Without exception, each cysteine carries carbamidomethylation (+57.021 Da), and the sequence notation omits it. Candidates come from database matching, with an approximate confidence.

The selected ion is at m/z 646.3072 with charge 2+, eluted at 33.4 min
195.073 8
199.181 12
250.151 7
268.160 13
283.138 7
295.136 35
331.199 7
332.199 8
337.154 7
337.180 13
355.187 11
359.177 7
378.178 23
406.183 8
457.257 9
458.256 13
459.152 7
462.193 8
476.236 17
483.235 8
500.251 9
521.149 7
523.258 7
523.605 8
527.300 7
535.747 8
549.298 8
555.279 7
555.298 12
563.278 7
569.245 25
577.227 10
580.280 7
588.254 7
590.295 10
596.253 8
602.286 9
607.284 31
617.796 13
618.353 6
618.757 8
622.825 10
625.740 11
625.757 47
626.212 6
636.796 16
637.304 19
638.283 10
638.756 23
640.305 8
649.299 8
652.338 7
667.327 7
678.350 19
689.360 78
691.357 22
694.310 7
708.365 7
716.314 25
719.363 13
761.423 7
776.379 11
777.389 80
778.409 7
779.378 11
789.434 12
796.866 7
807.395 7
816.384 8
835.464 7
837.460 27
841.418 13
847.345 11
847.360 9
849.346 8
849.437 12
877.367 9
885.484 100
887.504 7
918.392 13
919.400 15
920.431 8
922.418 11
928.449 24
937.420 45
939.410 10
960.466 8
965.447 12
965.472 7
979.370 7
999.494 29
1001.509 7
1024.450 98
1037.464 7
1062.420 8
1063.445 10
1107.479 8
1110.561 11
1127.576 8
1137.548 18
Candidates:
1. GPISCGIMATER - 99%
Modifications: only the fixed ones
Elemental formula: C52H90N16O18S2
Calculated mass: 1290.6060 Da
Error: -4.8 ppm
Matched intensity: 21%
Cleavages seen: 5 of 11
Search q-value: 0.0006
From protein: Cathepsin Z (CTSZ, Q9UBR2)
Residues: 210-221
Taxon: Homo sapiens
Observed mass: 1290.600 Da
Peptide ends: one end was not made by the enzyme
Order taken from the database: P2-I3, G6-I7, M8-R12
Ion assignments:
y9+: 1024.450
y7+: 777.389
y8+: 937.420
y5+: 607.284
precursor-H2O++: 637.304
y8-H2O+: 919.400
y11++: 617.796
b3-H2O+: 250.151
b7-H2O+: 667.327

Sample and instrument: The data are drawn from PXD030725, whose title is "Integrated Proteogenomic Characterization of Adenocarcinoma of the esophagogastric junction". The biological source of the sample is Homo sapiens. Conditions of this sample: material: esophagogastric junction tissue. Proteolytic enzyme: trypsin. MS/MS acquired on autoflex.